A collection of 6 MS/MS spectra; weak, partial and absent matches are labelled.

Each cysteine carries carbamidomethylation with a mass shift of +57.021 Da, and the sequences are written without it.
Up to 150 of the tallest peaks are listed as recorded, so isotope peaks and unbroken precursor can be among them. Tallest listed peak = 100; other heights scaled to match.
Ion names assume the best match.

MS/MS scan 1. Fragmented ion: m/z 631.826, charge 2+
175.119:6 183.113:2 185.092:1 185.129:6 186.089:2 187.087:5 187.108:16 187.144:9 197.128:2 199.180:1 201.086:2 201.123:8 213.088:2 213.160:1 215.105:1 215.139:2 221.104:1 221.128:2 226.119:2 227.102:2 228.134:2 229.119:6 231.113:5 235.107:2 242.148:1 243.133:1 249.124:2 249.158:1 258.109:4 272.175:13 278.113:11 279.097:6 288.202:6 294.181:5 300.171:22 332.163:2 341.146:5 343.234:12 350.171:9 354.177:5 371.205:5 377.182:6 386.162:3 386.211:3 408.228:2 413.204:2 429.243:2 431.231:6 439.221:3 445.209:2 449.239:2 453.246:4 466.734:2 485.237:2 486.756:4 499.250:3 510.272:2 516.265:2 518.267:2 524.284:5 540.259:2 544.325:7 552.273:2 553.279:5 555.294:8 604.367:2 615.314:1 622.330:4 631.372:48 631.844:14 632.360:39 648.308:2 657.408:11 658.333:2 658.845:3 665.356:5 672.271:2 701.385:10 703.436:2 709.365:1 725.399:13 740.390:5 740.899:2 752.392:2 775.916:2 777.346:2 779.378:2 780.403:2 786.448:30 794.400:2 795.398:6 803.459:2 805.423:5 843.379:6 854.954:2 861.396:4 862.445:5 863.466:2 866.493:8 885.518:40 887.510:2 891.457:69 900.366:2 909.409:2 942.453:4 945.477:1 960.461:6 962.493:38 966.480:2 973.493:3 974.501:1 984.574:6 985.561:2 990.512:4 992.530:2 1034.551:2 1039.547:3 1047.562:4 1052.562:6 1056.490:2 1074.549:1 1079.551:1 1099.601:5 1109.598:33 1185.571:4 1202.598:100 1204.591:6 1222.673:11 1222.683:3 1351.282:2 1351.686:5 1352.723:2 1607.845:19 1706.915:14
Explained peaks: 175.119 = y(1) +R, 622.330 = y(5), 709.365 = y(6) +S, 960.461 = y(9) +HGG, 215.139 = b(2) +LT, 553.279 = b(6), 942.453 = y(9)-H2O, 197.128 = b(2)-H2O, 187.144 = a(2)
Rank 1: LTSHGGSLYNGR picked at isotope +1
Probability: 0.40

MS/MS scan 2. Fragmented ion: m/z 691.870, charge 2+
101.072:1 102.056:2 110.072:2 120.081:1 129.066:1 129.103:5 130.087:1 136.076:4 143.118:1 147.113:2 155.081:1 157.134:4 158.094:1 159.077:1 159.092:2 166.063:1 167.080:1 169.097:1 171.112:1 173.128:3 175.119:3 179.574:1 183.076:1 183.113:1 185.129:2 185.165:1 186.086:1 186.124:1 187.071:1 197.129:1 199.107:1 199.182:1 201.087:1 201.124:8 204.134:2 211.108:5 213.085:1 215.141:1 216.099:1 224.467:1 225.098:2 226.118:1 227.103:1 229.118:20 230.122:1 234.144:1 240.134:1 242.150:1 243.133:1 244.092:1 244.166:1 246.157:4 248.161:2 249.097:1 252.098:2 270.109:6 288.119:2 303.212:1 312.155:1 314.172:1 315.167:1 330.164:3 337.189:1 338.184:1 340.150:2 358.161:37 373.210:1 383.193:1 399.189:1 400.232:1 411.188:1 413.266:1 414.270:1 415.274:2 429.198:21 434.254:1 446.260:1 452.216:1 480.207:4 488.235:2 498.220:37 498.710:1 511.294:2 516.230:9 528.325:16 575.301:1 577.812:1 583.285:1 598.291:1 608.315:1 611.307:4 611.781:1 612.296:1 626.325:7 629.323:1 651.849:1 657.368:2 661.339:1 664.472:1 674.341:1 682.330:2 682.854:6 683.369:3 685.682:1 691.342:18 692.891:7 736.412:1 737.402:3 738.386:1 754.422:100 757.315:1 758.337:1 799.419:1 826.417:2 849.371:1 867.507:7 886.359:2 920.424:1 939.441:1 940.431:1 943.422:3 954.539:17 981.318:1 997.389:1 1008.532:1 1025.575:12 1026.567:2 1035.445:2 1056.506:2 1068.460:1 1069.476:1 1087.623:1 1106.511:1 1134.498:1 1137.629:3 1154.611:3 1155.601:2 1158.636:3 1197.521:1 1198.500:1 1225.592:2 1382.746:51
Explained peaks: 147.113 = y(1) +K, 303.212 = y(2) +R, 528.325 = y(4) +PQ, 657.368 = y(5) +E, 754.422 = y(6) +P, 867.507 = y(7) +I, 434.254 = y(7)++, 954.539 = y(8) +S, 1025.575 = y(9) +A, 1154.611 = y(10) +E, 577.812 = y(10)++, 229.118 = b(2) +[Formyl]-TV, 358.161 = b(3) +E, 429.198 = b(4) +A, 516.230 = b(5) +S, 129.103 = y(1)-H2O, 130.087 = y(1)-NH3, 511.294 = y(4)-NH3, 736.412 = y(6)-H2O, 737.402 = y(6)-NH3, 211.108 = b(2)-H2O, 340.150 = b(3)-H2O, 411.188 = b(4)-H2O, 498.220 = b(5)-H2O, 611.307 = b(6)-H2O, 102.056 = a(1), 201.124 = a(2), 330.164 = a(3), 488.235 = a(5), 159.077 = internal-AS, 183.076 = internal-EA-H2O, 199.107 = internal-PE-CO, 201.087 = internal-EA, 226.118 = internal-PQ, 227.103 = internal-PE, 270.109 = internal-EAS-H2O, 288.119 = internal-EAS, 452.216 = internal-PEPQ, 608.315 = internal-PEPQR, 101.072 = immonium Q, 230.122 = b(2) 13C
Rank 1: [Formyl]-TVEASIPEPQRK
Probability: 0.90
Modifications: formylation on the N-terminus
From protein: Alpha-1,4 glucan phosphorylase (SMACR_09126, A0A8S8ZGG3)
Taxon: Sordaria macrospora
Residues the ladder does not order: T1-V2, P9-Q10

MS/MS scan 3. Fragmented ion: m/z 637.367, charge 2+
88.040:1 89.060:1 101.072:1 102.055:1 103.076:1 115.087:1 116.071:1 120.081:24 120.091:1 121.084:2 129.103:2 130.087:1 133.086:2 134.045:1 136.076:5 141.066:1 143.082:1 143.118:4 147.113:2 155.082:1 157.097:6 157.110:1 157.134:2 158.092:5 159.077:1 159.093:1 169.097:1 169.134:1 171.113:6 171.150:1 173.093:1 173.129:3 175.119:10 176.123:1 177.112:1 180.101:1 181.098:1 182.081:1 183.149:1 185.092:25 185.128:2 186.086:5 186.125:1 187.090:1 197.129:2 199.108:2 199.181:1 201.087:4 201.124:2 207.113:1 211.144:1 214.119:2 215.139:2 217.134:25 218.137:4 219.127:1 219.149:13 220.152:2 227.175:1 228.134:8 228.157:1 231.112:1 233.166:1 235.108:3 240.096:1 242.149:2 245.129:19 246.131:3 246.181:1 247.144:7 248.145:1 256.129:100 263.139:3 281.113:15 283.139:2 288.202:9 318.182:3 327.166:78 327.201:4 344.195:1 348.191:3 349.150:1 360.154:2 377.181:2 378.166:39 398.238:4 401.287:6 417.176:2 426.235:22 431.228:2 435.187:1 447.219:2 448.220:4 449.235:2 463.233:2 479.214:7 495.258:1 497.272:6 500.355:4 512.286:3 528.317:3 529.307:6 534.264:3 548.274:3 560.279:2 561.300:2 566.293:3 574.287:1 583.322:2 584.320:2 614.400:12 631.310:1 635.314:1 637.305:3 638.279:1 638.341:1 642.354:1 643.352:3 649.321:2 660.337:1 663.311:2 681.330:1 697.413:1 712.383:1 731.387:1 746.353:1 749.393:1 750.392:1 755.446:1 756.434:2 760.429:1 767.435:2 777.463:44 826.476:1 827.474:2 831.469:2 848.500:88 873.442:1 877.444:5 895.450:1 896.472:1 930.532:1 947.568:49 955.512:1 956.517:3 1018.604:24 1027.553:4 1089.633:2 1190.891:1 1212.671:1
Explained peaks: 175.119 = y(1) +R, 288.202 = y(2) +L, 401.287 = y(3) +L, 500.355 = y(4) +V, 614.400 = y(5) +N, 777.463 = y(6) +Y, 848.500 = y(7) +A, 947.568 = y(8) +V, 1018.604 = y(9) +A, 1089.633 = y(10) +A, 185.092 = b(2) +[Formyl]-GV, 256.129 = b(3) +A, 327.166 = b(4) +A, 426.235 = b(5) +V, 497.272 = b(6) +A, 660.337 = b(7) +Y, 873.442 = b(9) +NV, 157.110 = y(1)-H2O, 158.092 = y(1)-NH3, 760.429 = y(6)-NH3, 831.469 = y(7)-NH3, 157.097 = a(2), 228.134 = a(3), 398.238 = a(5), 115.087 = internal-AA-CO, 143.082 = internal-AA, 143.118 = internal-VA-CO, 171.113 = internal-VA, 186.125 = internal-NV-CO, 199.181 = internal-LL-CO, 207.113 = internal-AY-CO, 214.119 = internal-NV, 227.175 = internal-LL, 235.108 = internal-AY, 242.149 = internal-VAA, 327.201 = internal-NVL, 349.150 = internal-AYN, 377.181 = internal-YNV, 448.220 = internal-VAYN, 136.076 = immonium Y, 176.123 = y(1) 13C
Rank 1: [Formyl]-GVAAVAYNVLLR
Probability: 0.90
Modifications: formylation on the N-terminus
From protein: Mitochondrial outer membrane protein porin (SMACR_05582, A0A8S8ZFN7)
Taxon: Sordaria macrospora
Residues the ladder does not order: G1-V2

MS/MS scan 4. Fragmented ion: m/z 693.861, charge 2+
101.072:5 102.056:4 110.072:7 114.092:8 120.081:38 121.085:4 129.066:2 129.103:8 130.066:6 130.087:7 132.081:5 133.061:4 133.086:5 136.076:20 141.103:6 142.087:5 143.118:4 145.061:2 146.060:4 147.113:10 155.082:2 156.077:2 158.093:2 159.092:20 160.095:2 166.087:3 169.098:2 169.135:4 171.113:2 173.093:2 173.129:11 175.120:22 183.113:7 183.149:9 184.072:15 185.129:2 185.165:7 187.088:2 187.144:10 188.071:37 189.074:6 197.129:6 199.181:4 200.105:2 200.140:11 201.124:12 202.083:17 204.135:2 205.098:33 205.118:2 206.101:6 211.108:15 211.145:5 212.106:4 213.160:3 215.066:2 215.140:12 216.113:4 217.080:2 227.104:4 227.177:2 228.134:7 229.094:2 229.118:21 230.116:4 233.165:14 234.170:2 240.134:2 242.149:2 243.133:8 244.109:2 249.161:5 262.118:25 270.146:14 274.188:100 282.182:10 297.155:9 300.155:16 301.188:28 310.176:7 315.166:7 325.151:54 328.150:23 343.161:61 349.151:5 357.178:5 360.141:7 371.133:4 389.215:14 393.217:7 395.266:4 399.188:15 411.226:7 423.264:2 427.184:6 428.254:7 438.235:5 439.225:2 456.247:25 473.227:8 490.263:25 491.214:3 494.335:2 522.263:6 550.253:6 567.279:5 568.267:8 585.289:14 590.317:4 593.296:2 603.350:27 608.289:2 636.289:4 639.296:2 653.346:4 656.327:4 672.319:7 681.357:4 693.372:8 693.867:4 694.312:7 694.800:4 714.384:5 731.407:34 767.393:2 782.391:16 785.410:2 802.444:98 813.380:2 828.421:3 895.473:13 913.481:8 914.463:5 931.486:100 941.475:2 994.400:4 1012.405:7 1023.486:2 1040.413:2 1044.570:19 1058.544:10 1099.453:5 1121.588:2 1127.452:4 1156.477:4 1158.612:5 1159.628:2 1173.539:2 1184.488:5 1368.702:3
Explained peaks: 147.113 = y(1) +K, 731.407 = y(6), 802.444 = y(7) +A, 931.486 = y(8) +E, 1158.612 = y(10) +K[Formyl]A, 229.118 = b(2) +LD, 456.247 = b(4) +K[Formyl]A, 585.289 = b(5) +E, 656.327 = b(6) +A, 129.103 = y(1)-H2O, 130.087 = y(1)-NH3, 714.384 = y(6)-NH3, 785.410 = y(7)-NH3, 913.481 = y(8)-H2O, 914.463 = y(8)-NH3, 211.108 = b(2)-H2O, 438.235 = b(4)-H2O, 567.279 = b(5)-H2O, 568.267 = b(5)-NH3, 639.296 = b(6)-NH3, 201.124 = a(2), 428.254 = a(4), 693.867 = prec++, 300.155 = internal-DAI, 343.161 = internal-DK[Formyl]A, 357.178 = internal-K[Formyl]AE, 102.056 = immonium E
Rank 1: LDK[Formyl]AEADAIREK
Probability: 0.15
Alternative assignments: [Formyl]-LDKAEADAIREK (0.15)
The peaks do not settle the modification site.

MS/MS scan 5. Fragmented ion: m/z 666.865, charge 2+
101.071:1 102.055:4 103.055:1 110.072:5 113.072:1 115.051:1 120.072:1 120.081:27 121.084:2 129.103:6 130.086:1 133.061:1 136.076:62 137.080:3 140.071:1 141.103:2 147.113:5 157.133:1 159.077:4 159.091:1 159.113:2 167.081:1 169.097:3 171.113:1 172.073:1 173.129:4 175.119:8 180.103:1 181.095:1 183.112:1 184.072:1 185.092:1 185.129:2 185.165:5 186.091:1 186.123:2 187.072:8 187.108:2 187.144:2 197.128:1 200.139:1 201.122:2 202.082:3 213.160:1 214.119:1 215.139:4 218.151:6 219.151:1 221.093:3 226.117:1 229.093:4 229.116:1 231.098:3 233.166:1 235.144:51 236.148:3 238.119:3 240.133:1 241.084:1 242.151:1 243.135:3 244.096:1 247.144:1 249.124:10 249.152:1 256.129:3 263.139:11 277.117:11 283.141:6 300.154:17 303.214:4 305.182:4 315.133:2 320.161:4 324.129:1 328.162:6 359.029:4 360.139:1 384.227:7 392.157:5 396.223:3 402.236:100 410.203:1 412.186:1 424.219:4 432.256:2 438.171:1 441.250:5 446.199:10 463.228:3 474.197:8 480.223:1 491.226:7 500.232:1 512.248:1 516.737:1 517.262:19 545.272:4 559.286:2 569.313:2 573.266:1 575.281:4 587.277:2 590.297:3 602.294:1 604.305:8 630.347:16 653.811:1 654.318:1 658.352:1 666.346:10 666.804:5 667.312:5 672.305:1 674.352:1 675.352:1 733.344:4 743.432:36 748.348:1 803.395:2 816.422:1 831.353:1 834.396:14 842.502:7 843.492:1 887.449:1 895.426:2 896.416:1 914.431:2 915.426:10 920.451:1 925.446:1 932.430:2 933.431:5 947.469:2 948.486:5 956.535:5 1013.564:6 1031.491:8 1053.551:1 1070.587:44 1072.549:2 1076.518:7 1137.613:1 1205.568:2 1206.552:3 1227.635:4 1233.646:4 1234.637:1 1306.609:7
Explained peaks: 147.113 = y(1) +K, 218.151 = y(2) +A, 305.182 = y(3) +S, 402.236 = y(4) +P, 517.262 = y(5) +D, 630.347 = y(6) +I, 743.432 = y(7) +L, 842.502 = y(8) +V, 956.535 = y(9) +N, 1013.564 = y(10) +G, 1070.587 = y(11) +G, 1233.646 = y(12) +Y, 263.139 = b(2) +VY, 320.161 = b(3) +G, 491.226 = b(5) +GN, 590.297 = b(6) +V, 129.103 = y(1)-H2O, 130.086 = y(1)-NH3, 200.139 = y(2)-H2O, 201.122 = y(2)-NH3, 384.227 = y(4)-H2O, 500.232 = y(5)-NH3, 1053.551 = y(11)-NH3, 474.197 = b(5)-NH3, 573.266 = b(6)-NH3, 235.144 = a(2), 463.228 = a(5), 658.352 = prec-NH3++, 115.051 = internal-GG, 159.077 = internal-SA, 167.081 = internal-PS-H2O, 172.073 = internal-GN, 185.092 = internal-PS, 185.165 = internal-VL-CO, 186.123 = internal-NV-CO, 213.160 = internal-VL, 214.119 = internal-NV, 221.093 = internal-YG, 229.093 = internal-GGN, 238.119 = internal-PSA-H2O, 256.129 = internal-PSA, 328.162 = internal-GGNV, 392.157 = internal-YGGN, 136.076 = immonium Y, 137.080 = immonium Y 13C, 236.148 = a(2) 13C
Rank 1: VYGGNVLIDPSAK
Probability: 0.99
Modifications: none
From protein: Mannose-1-phosphate guanyltransferase (SMACR_07928, A0A8S8ZBS7)
Taxon: Sordaria macrospora
Residues the ladder does not order: none

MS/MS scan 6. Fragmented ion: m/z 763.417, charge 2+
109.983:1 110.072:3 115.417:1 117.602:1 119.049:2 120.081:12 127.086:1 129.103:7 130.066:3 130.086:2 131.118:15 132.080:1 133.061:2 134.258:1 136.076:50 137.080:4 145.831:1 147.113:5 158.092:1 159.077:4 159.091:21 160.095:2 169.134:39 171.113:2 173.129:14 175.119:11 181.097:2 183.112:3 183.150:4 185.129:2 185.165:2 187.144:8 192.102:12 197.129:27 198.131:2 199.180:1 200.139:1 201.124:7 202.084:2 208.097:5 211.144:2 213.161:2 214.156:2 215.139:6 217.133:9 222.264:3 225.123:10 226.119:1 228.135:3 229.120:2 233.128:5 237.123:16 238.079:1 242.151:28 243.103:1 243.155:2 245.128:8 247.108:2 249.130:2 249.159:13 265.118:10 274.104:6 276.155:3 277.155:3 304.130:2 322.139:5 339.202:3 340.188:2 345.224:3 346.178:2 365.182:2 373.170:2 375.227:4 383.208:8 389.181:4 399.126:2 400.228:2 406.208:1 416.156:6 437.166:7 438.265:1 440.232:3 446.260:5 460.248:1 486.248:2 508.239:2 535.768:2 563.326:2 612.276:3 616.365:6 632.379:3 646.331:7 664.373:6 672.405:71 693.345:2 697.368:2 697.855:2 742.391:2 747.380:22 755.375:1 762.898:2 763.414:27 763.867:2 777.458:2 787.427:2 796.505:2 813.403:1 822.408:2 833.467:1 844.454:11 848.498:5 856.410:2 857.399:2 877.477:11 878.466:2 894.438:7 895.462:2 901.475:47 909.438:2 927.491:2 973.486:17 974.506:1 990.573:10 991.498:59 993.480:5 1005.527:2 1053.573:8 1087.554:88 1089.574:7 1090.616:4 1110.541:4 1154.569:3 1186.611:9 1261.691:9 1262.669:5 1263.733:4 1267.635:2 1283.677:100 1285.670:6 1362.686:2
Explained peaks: 175.119 = y(1) +R, 672.405 = y(6), 787.427 = y(7) +D, 844.454 = y(8) +G, 901.475 = y(9) +G, 1087.554 = y(10) +W, 1283.677 = y(12) +PV, 242.151 = b(2) +LQ, 339.202 = b(3) +P, 158.092 = y(1)-NH3, 535.768 = y(10)-NH3++, 697.368 = y(13)-H2O++, 697.855 = y(13)-NH3++, 225.123 = b(2)-NH3, 214.156 = a(2), 169.134 = internal-PV-CO, 173.129 = internal-LS-CO, 183.112 = internal-LS-H2O, 183.150 = internal-PL-CO, 197.129 = internal-PV, 201.124 = internal-LS, 211.144 = internal-PL, 226.119 = internal-QP, 383.208 = internal-PVW, 416.156 = internal-WGGD, 440.232 = internal-PVWG, 612.276 = internal-PVWGGD, 159.091 = immonium W, 160.095 = immonium W 13C, 198.131 = internal-PV 13C, 243.155 = b(2) 13C
Rank 1: LQPVWGGDPLSSIR picked at isotope +1
Probability: 0.99
Modifications: none
From protein: Uncharacterized protein (SMACR_01472, A0A8S8ZQB1)
Taxon: Sordaria macrospora
Residues the ladder does not order: L1-Q2, P9-I13

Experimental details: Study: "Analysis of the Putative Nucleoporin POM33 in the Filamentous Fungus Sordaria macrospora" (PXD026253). Sampled organism(s): Sordaria macrospora. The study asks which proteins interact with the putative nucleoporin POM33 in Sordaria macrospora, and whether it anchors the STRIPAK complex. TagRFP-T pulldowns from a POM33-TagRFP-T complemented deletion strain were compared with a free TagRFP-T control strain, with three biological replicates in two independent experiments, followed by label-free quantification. Enzyme: trypsin. Spectra from Q Exactive HF. Multiply charged fragments may be listed at their singly charged m/z, since the data were charge-deconvoluted.